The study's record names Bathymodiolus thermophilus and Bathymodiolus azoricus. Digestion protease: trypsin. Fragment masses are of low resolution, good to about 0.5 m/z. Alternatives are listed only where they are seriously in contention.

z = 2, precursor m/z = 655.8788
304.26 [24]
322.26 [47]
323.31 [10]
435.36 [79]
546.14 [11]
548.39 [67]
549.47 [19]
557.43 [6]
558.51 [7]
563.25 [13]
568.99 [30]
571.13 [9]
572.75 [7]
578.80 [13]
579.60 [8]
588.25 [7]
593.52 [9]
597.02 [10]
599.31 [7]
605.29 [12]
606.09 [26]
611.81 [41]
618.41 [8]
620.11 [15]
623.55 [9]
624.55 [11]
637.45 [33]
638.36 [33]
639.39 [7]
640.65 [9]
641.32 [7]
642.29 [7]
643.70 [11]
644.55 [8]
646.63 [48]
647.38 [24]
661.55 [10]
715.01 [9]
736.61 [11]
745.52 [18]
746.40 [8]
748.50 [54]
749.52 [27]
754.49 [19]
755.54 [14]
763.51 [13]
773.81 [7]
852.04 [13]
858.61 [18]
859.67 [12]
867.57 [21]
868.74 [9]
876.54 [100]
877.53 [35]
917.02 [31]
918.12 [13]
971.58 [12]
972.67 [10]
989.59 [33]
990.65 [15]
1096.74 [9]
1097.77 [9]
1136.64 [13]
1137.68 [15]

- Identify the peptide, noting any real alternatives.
  1) SSFIQSLLLFR - secure

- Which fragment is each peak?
  * 322.26 = y2
* 435.36 = y3
* 548.39 = y4
* 661.55 = y5
* 748.50 = y6
* 876.54 = y7
* 568.99 = y9++
* 563.25 = b5
* 763.51 = b7
* 745.52 = b7-H2O
* 971.58 = b9-H2O
* 304.26 = y2-H2O or b3-H2O
* 858.61 = y7-H2O or b8-H2O
* 989.59 = y8 or b9
* 1136.64 = b10 or y9
* 646.63 = parent-H2O++
* 549.47 = y4 13C
* 749.52 = y6 13C
* 877.53 = y7 13C

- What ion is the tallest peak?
  m/z 876.54 = y7; the last 7 residues (QSLLLFR), charge 1+.